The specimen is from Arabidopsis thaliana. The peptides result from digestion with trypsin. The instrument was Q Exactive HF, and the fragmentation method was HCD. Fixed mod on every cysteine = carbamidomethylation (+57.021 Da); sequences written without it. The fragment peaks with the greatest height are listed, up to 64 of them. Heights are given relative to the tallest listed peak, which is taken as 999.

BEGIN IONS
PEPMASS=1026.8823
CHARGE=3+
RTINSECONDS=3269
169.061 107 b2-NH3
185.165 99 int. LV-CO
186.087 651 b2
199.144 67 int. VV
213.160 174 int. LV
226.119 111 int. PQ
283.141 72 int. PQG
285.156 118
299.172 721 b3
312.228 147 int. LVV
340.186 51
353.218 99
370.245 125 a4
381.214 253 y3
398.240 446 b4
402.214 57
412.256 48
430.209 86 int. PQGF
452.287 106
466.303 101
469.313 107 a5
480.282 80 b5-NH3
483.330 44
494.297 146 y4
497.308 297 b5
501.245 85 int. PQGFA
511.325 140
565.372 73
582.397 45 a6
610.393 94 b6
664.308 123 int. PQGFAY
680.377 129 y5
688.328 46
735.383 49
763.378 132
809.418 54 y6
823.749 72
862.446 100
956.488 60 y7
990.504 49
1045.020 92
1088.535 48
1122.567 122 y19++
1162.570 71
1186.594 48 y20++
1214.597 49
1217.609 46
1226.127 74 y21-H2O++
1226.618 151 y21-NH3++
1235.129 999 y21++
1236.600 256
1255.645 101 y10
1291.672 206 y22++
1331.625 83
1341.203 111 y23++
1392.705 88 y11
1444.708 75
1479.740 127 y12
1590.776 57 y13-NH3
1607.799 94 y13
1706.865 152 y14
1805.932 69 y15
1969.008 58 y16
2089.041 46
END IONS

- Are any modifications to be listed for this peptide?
  Modifications to report: none.

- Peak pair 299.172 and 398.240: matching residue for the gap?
  The gap is 99.068, which matches valine (V), residue mass 99.068.

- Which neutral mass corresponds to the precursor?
  It is 3077.625 Da, since (m/z − 1.00728) × 3 gives that value.

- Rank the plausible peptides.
  GQLVVIPQGFAYVVQSHGNKFEWISFK (99%)